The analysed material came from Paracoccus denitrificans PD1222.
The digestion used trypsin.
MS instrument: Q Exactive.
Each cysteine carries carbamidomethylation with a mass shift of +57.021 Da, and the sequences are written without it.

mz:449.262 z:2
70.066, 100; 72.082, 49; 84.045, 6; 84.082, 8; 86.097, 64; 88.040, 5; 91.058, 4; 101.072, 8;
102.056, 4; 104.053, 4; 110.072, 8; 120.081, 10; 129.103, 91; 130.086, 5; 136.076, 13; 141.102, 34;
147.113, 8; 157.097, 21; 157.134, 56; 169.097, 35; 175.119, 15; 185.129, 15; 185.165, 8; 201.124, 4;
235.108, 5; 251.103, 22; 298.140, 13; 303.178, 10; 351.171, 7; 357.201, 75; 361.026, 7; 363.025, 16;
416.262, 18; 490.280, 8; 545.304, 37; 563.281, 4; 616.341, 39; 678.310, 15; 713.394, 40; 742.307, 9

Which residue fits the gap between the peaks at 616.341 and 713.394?
The step is 97.053; proline (P) has residue mass 97.053 and matches it.

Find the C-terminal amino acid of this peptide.
R, arginine.

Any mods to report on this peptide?
Negative.

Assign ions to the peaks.
y1 175.119, y3 303.178, y4 416.262, y5 545.304, y6 616.341, y7 713.394, y7²⁺ 357.201, b2 185.129, a2 157.134, int(PA-CO) 141.102, int(PA) 169.097, int(PAE) 298.140, Imm-P 70.066, Imm-E-H2O 84.045, Imm-L/I 86.097, Imm-E 102.056

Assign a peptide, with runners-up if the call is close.
- ALPAELAGR - 0.99

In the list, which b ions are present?
b2.

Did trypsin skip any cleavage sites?
None.